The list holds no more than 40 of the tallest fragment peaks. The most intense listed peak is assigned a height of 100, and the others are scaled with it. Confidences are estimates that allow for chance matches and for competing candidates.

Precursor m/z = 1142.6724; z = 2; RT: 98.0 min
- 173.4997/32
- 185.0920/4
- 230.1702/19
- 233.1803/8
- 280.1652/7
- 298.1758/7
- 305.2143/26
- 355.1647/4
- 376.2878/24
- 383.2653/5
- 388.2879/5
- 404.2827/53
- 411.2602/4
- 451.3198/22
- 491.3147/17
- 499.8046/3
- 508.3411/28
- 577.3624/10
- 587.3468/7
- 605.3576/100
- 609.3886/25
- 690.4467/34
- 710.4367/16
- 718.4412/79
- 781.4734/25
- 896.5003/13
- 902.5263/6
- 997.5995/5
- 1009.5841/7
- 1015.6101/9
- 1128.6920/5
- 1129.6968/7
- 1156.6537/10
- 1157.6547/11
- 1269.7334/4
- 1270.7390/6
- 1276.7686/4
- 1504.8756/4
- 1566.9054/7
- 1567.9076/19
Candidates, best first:
* [TMTpro]-VSNIPSLIFLDATTGK[TMTpro] | 99%
Elemental formula: C92[13C]14H176N20[15N]4O30 | Bond coverage: 14 of 15 | Species: Rattus norvegicus | Measured neutral mass: 2283.330 Da | Residues the ladder does not order: P5-S6
Labelled peaks: {"b3": 605.3576, "b4": 718.4412, "b1": 404.2827, "a4": 690.4467, "y2": 508.3411, "intact tag": 305.2143, "y5": 781.4734, "y3": 609.3886, "a1": 376.2878, "y1": 451.3198, "b2": 491.3147, "y4": 710.4367, "y6": 896.5003, "y8 13C": 1157.6547, "y8": 1156.6537, "a3": 577.3624, "b7": 1015.6101, "internal IPS": 298.1758, "internal IPS-H2O": 280.1652, "b8 13C": 1129.6968, "b3-H2O": 587.3468, "y7": 1009.5841, "y12": 1566.9054, "b6": 902.5263, "b8": 1128.6920, "b7-H2O": 997.5995, "internal IPSL": 411.2602, "internal PS": 185.0920, "y9": 1269.7334}

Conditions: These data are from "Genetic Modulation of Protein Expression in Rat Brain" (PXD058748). Species sampled: Rattus norvegicus. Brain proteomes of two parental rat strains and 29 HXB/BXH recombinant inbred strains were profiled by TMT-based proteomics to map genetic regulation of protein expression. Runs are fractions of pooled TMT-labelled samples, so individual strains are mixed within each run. Sample details: material: whole brain. The proteins underwent trypsin digestion. Acquisition: HCD on Orbitrap Fusion.